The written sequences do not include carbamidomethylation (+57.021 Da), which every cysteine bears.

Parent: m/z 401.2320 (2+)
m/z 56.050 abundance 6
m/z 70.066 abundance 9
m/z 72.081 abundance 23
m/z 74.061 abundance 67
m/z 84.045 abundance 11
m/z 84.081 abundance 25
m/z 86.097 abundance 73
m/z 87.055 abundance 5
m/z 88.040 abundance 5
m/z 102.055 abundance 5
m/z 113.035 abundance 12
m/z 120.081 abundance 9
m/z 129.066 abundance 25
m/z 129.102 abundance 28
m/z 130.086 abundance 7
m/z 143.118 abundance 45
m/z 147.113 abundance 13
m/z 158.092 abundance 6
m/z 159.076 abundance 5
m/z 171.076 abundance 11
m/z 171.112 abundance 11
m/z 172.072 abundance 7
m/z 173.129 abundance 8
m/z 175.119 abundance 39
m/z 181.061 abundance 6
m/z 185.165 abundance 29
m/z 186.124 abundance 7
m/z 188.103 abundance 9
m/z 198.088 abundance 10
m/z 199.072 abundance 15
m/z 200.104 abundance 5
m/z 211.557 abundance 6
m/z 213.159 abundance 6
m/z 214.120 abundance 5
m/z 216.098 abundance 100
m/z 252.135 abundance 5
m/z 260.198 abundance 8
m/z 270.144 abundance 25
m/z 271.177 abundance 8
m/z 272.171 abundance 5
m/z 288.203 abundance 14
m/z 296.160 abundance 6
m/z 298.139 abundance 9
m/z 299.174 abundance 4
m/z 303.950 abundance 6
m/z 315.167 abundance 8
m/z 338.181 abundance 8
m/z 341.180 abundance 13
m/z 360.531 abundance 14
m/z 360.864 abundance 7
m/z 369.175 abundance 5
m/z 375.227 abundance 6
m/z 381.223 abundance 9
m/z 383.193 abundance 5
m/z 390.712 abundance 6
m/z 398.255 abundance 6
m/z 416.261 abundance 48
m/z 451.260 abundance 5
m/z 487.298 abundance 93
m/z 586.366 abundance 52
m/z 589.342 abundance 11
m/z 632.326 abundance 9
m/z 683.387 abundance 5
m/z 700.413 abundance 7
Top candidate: TNVAQIR (0.99)
Modified residues: none; Chemical formula: C33H60N12O11; Calculated mass: 800.4505 Da; Precursor error: -1.3 ppm; Explained intensity: 64%; Bond coverage: 6 of 6; Order not shown by the fragments: none
Ion assignments:
V immonium	72.081
a1	74.061
Q-NH3 immonium	84.045
L/I immonium	86.097
N immonium	87.055
internal VA-CO	143.118
y1-NH3	158.092
internal VA	171.112
y1	175.119
internal NV-CO	186.124
a2	188.103
b2-H2O	198.088
b2-NH3	199.072
internal AQ	200.104
internal NV	214.120
b2	216.098
y2-NH3	271.177
y2	288.203
b3-NH3	298.139
internal VAQ	299.174
b3	315.167
b4-NH3	369.175
y3	416.261
y4	487.298
y5	586.366
y6-NH3	683.387
y6	700.413

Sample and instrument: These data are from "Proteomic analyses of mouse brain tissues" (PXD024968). The biological material was derived from Mus musculus. The study examines brain proteome changes in a creatine transporter (Slc6a8) knockout mouse model of creatine transporter deficiency and the effect of intranasal dodecyl creatine ester treatment. Label-free proteomics was done on cortex, hippocampus, cerebellum, brain stem and muscle from wild-type, vehicle-treated knockout and treated knockout mice (8 per group). This run set holds vehicle-treated knockout and wild-type mice. Protease: trypsin. Fragmentation by HCD; spectra measured on Q Exactive HF.